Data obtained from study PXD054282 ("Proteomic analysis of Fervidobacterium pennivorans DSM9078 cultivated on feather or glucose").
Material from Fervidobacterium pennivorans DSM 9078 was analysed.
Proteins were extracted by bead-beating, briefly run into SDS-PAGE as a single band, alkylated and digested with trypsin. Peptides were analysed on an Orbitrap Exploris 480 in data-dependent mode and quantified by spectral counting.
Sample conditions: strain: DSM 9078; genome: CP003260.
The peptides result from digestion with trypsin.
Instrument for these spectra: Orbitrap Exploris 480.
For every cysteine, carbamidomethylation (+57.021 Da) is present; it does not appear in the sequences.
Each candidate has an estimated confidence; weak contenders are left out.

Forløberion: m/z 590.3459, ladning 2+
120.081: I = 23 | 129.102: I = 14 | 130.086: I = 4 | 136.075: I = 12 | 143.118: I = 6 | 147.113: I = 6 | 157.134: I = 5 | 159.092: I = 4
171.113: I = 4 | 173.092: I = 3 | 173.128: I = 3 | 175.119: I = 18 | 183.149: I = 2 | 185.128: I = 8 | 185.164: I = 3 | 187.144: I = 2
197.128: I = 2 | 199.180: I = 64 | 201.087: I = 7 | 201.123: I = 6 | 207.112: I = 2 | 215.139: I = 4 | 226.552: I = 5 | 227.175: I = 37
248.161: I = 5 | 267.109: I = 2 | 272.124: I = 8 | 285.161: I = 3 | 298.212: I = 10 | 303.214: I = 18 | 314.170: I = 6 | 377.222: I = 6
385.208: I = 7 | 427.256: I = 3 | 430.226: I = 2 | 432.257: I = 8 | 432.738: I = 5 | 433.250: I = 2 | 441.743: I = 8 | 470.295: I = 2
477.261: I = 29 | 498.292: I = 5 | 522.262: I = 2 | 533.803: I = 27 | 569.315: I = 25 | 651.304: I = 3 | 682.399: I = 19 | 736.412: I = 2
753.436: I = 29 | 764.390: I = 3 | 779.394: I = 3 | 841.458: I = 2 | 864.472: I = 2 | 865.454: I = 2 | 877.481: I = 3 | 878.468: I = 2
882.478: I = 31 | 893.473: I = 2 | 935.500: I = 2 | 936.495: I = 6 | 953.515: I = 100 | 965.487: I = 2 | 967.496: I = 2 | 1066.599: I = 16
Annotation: 157.134: internal-LA-CO | 173.092: internal-AE-CO | 175.119: y1 | 185.128: internal-LA | 199.180: a2 | 201.087: internal-AE | 227.175: b2 | 267.109: internal-HE | 272.124: internal-AEA | 298.212: b3 | 303.214: y2 | 314.170: internal-LAE | 377.222: y6²⁺ | 385.208: internal-LAEA | 427.256: b4 | 432.257: y3 | 432.738: y7-H2O²⁺ | 441.743: y7²⁺ | 470.295: a5 | 477.261: y8²⁺ | 498.292: b5 | 533.803: y9²⁺ | 569.315: y4 | 682.399: y5 | 736.412: y6-NH3 | 753.436: y6 | 864.472: y7-H2O | 865.454: y7-NH3 | 877.481: b8 | 882.478: y7 | 935.500: y8-H2O | 936.495: y8-NH3 | 953.515: y8 | 1066.599: y9
Candidate: ILAEALHEKR (99%)
Mods: none
Monoisotopic mass: 1178.6772 Da
Mass error: +0.1 ppm
Explained intensity: 80%
Backbone bonds with an ion: 9 of 9
From protein: Uridine kinase (Ferpe_0373, H9UAH0)
Location: 268-277
Species: Fervidobacterium pennivorans
Order taken from the database: none